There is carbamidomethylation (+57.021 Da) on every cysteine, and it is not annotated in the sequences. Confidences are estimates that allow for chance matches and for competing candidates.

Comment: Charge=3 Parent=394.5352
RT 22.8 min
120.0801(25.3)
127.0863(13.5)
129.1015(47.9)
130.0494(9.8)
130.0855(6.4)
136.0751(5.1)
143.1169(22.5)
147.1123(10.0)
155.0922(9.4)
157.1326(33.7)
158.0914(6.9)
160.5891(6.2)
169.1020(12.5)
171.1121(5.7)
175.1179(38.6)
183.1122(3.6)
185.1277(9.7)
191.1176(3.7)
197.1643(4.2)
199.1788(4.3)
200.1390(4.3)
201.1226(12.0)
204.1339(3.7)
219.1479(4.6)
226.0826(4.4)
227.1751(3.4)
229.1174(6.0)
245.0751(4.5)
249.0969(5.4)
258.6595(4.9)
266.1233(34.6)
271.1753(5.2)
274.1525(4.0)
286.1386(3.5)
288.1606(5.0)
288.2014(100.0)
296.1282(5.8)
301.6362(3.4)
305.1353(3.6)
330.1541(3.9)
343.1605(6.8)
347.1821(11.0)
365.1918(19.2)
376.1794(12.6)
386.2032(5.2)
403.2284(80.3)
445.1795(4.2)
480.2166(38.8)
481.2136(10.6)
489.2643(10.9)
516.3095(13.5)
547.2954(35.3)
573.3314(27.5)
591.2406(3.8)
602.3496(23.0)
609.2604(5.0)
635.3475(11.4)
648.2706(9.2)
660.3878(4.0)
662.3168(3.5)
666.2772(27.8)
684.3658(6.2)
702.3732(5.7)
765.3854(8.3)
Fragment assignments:
y1: 175.12
y2: 288.20
y3: 403.23
y4: 516.31
y4++: 258.66
y5: 573.33
y6: 702.37
b2: 266.12
b3: 365.19
b4: 480.22
b5: 609.26
b5++: 305.14
b6: 666.28
y1-NH3: 158.09
y2-NH3: 271.18
y3-NH3: 386.20
y6-H2O: 684.37
b2-NH3: 249.10
b3-H2O: 347.18
b5-H2O++: 296.13
b6-H2O: 648.27
GL-CO internal: 143.12
GL internal: 171.11
LD-CO internal: 201.12
LD internal: 229.12
DE internal: 245.08
GLD internal: 286.14
QVD internal: 343.16
Leading candidate: HQVDEGLDLR
Confidence: 99%
PTMs: none; Molecular formula: C49H80N16O18; Calculated monoisotopic mass: 1180.5836 Da; Error: +0.1 ppm; Explained intensity: 58%; Bonds covered: 8 of 9; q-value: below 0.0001; Source protein: Cullin-associated NEDD8-dissociated protein 1 (cand-1, G5ED41); Species: Caenorhabditis elegans; Neutral mass: 1180.584 Da; Stretches of unproven order: H1-Q2

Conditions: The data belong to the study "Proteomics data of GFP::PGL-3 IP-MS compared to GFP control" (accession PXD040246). The sample material stems from Caenorhabditis elegans. The sample: material: embryos; treatment: heat stress (26 °C); extract: GFP-Trap immunoprecipitation. Protease used: trypsin. MS instrument: Orbitrap Exploris 480 | fragmentation: HCD.